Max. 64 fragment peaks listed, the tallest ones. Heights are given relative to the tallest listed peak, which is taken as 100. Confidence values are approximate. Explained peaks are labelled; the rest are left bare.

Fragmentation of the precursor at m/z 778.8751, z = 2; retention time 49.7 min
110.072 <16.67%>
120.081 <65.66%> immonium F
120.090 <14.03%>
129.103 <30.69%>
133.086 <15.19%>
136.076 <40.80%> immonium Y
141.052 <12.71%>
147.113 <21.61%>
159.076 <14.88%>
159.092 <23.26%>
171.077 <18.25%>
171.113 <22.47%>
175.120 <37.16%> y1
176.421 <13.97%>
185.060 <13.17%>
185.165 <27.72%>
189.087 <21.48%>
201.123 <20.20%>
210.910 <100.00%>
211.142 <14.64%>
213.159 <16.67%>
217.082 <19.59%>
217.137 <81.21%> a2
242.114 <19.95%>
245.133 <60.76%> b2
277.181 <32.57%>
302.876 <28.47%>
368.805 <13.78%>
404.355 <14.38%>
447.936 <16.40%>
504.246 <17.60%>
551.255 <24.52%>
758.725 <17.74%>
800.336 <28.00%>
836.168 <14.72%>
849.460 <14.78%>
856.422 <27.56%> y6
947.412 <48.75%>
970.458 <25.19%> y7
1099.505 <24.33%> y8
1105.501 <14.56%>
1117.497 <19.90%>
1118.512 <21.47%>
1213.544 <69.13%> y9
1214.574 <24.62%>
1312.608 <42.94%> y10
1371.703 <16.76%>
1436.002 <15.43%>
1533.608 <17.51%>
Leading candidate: MLVNENFEEYLR (99%)
Mods: none; Molecular formula: C69H105N17O22S; Precursor error: +1.0 ppm; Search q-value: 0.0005; Protein match: Retinol-binding protein 1 (RBP1, P09455); Protein positions: 11-22; Protein's organism: Homo sapiens; Residues the ladder does not order: M1-L2, F7-L11

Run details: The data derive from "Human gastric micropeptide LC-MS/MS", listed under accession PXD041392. The analysed material came from Homo sapiens. Digestion of the proteins employed trypsin. Analysis was carried out on Orbitrap Fusion Lumos.